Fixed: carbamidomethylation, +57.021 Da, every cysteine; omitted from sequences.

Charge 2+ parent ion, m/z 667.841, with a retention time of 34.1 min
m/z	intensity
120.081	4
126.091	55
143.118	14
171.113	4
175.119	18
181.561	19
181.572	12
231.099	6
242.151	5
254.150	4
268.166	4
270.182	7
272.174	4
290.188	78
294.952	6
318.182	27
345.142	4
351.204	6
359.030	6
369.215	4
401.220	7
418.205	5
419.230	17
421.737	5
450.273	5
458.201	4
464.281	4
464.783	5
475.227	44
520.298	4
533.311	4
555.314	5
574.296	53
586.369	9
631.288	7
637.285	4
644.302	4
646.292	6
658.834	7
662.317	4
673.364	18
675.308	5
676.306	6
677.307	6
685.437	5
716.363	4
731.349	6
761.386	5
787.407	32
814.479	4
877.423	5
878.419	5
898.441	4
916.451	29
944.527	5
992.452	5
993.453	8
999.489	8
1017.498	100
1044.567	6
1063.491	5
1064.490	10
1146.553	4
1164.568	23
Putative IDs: {"K[+42.0106]FTENVVGGGER": 0.99}
Chemical formula: C57H91N17O20 | Calculated mass: 1333.6626 Da | Cleavages seen: 9 of 11 | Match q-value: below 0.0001 | Protein: Serine/arginine (SR)-type shuttling mRNA binding protein HRB1 (HRB1, P38922) | Protein's organism: Saccharomyces cerevisiae | Order not fixed by the main ion series: G9-E11
Fragment matches: {"120.081": "immonium F", "126.091": "immonium K(ac)-NH3", "143.118": "a1", "175.119": "y1", "231.099": "internal-TE", "290.188": "a2", "318.182": "b2", "345.142": "internal-TEN", "401.220": "b3-H2O", "418.205": "y4", "419.230": "b3", "458.201": "y5-NH3", "475.227": "y5", "574.296": "y6", "644.302": "b5-H2O", "658.834": "precursor-H2O++", "662.317": "b5", "673.364": "y7", "761.386": "b6", "787.407": "y8", "898.441": "y9-H2O", "916.451": "y9", "999.489": "y10-H2O", "1017.498": "y10", "1146.553": "y11-H2O", "1164.568": "y11"}

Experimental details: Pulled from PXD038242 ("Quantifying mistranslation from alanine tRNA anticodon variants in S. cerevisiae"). Sample from Saccharomyces cerevisiae. Experimental condition: material: cells; medium: medium lacking leucine and uracil. Peptides were generated by digestion with trypsin. Fragmentation by HCD; spectra measured on Orbitrap Eclipse.